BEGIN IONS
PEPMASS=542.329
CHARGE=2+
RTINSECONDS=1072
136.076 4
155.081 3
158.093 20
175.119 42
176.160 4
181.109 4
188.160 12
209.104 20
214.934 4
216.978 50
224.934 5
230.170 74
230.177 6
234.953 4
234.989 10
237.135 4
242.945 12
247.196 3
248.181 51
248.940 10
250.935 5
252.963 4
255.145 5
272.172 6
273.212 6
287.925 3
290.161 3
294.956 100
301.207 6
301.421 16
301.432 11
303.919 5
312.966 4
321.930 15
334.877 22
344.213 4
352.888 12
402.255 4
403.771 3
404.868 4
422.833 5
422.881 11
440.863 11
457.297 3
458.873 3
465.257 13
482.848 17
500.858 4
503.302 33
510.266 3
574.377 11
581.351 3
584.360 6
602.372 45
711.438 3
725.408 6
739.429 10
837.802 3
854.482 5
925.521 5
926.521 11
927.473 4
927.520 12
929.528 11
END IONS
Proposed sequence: [+229.1629]-ATTVHAVR - confident
Mods: a TMT 6/10/11-plex tag on the N-terminus | Calculated monoisotopic mass: 1082.6399 Da | Cleavages seen: 6 of 7 | Stretches of unproven order: A6-V7
Labelled peaks: [(175.119, "y1"), (581.351, "y5"), (301.207, "b1"), (402.255, "b2"), (503.302, "b3"), (602.372, "b4"), (739.429, "b5"), (158.093, "y1-17"), (465.257, "y4-17"), (584.360, "b4-18"), (273.212, "a1"), (574.377, "a4"), (711.438, "a5"), (230.170, "cleaved tag")]

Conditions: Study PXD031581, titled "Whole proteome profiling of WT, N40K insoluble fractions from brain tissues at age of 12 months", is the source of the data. Organism of origin: Mus musculus. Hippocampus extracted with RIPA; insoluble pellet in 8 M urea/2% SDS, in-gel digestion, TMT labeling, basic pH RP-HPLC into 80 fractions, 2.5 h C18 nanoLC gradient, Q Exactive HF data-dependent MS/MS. Digestion of the proteins employed trypsin. Instrument: Q Exactive HF (fragmentation by HCD).